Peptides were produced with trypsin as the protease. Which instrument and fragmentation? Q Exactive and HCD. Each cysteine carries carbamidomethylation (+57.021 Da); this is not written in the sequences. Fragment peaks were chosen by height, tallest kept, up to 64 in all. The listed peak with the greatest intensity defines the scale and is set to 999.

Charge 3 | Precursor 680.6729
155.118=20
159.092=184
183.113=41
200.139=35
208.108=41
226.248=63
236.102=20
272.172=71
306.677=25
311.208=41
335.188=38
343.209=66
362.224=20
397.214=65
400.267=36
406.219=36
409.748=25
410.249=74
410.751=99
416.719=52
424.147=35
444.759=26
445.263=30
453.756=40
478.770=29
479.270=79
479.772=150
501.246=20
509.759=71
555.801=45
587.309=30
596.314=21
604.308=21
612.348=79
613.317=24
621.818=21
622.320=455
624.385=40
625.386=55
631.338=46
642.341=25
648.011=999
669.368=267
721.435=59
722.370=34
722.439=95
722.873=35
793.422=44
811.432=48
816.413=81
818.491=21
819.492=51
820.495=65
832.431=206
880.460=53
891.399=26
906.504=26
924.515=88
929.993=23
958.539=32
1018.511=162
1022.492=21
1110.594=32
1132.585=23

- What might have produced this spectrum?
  {"T[Phospho]VKSTPQSIWYGPDRPK": "near certain, 99%"}

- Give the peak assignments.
  - 648.011: precursor-H3PO4+++
- 669.368: y(6)
- 832.431: y(7)
- 159.092: W immonium
- 1018.511: y(8)
- 924.515: b(9)-H3PO4
- 816.413: y(14)++
- 612.348: y(5)
- 509.759: y(8)++
- 880.460: y(15)++
- 416.719: y(7)++
- 811.432: b(8)-H3PO4
- 555.801: b(10)-H3PO4++
- 183.113: b(2)-H3PO4
- 311.208: b(3)-H3PO4
- 335.188: y(6)++
- 406.219: b(8)-H3PO4++
- 400.267: y(3)
- 722.873: y(12)++ isotope
- 722.370: y(12)++
- 1110.594: b(10)-H3PO4
- 587.309: y(15)+++
- 891.399: b(8)-H2O
- 306.677: y(5)++
- 929.993: y(16)++
- 1022.492: b(9)
- 501.246: y(8)-NH3++